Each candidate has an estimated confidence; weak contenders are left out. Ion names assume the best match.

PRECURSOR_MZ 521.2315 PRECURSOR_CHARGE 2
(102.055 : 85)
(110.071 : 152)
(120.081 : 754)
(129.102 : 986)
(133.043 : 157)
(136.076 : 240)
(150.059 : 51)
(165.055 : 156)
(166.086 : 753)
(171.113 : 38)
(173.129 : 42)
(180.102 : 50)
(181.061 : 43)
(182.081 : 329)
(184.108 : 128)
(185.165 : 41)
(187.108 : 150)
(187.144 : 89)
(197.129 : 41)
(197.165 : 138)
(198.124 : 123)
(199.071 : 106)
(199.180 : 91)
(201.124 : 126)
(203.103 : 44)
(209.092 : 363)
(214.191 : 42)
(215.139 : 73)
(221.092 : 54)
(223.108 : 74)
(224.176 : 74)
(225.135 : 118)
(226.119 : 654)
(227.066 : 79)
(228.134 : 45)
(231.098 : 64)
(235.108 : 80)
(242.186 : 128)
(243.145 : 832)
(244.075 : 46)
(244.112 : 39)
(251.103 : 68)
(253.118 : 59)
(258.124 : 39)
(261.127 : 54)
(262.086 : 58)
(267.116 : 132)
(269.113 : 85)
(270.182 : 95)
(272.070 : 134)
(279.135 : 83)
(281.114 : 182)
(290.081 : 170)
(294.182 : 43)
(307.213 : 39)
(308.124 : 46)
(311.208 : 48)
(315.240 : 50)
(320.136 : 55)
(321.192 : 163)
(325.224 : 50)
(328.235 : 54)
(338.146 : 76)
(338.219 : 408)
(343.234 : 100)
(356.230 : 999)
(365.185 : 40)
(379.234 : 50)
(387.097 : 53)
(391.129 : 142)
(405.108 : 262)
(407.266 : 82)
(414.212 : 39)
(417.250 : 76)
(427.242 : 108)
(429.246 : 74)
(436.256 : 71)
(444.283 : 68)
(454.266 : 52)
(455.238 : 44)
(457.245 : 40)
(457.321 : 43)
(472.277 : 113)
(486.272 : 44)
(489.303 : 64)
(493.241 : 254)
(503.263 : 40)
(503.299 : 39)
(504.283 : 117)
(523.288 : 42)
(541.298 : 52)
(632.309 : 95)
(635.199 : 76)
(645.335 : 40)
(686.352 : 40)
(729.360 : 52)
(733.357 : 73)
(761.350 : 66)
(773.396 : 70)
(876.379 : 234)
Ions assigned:
* 166.086 = y1
* 281.114 = y2
* 242.186 = b2
* 343.234 = b3
* 472.277 = b4
* 632.309 = b5
* 761.350 = b6
* 876.379 = b7
* 224.176 = b2-H2O
* 325.224 = b3-H2O
* 454.266 = b4-H2O
* 214.191 = a2
* 315.240 = a3
* 444.283 = a4
* 733.357 = a6
* 102.055 = imm(E)
* 120.081 = imm(F)
* 133.043 = imm(C(cam))
Candidates, best first:
1) KITEC(+57.02)EDF | confident, 99%
Modified residues: carbamidomethylation on C5
Chemical formula: C44H68N10O17S
Matched intensity: 22%
Bonds covered: 6 of 7
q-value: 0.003
Protein match: Sas10 C-terminal domain-containing protein (CELE_T01B7.5, Q22046)
Position in protein: 257-264
Organism: Caenorhabditis elegans
Precursor neutral mass: 1040.448 Da

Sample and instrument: Derived from Caenorhabditis elegans. Sample details: strain: syp-4::ha(ie29); gfp::cosa-1(meIs8); genotype: HA-tagged SYP-4, GFP-tagged COSA-1; material: meiotic nuclei from germline; time: young adult (48 hours after L1); medium: peptone-enriched nematode growth medium with E. coli OP50; treatment: bait: anti-HA antibody (SYP-4::HA); extract: anti-HA immunoprecipitation, in-gel digestion. Cleaved with chymotrypsin.